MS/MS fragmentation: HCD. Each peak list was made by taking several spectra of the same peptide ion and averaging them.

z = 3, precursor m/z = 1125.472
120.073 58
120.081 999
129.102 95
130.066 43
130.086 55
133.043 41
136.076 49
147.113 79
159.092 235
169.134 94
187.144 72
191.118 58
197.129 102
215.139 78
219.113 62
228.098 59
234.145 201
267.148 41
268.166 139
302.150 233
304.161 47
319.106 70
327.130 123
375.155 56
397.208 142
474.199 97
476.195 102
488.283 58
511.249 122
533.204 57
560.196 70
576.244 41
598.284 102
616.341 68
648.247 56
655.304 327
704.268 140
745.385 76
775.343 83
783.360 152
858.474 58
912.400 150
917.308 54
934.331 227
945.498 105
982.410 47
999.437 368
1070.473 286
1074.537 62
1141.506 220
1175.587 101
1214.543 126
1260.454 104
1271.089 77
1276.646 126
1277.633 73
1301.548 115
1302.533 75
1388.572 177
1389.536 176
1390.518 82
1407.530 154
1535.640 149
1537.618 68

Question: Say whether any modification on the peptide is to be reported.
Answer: Yes. Present: carbamidomethylation on C20.

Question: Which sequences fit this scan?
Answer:
1. MGWTGDNGDPDNFFATLFSC(cam)AASEQGSNYSK: 99%

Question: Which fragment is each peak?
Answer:
120.081,Imm-F
129.102,y1-H2O+
130.086,y1-NH3+
133.043,Imm-C(cam)
136.076,Imm-Y
147.113,y1+
159.092,Imm-W
187.144,TL-CO internal
191.118,FA-CO internal
197.129,TL-H2O internal
215.139,TL internal
219.113,FA internal
234.145,y2+
319.106,SC(cam)A internal
327.130,PDN internal
375.155,b3+
397.208,y3+
474.199,PDNF internal
476.195,b4+
511.249,y4+
598.284,y5+
648.247,b6+
655.304,y6+
783.360,y7+
912.400,y8+
917.308,b9-NH3+
934.331,b9+
982.410,y9-NH3+
999.437,y9+
1070.473,y10+
1141.506,y11+
1260.454,b12+
1301.548,y12+
1302.533,y12+ M+1
1388.572,y13+
1390.518,b13-NH3+
1407.530,b13+
1535.640,y14+

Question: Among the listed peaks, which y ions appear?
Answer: y1, y2, y3, y4, y5, y6, y7, y8, y9, y10, y11, y12, y13 and y14.

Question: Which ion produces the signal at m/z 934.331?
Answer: m/z 934.331: b9+, the first 9 residues (MGWTGDNGD), charge 1+.

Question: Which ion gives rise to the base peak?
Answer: The peak at m/z 120.081 is Imm-F: the immonium ion of phenylalanine.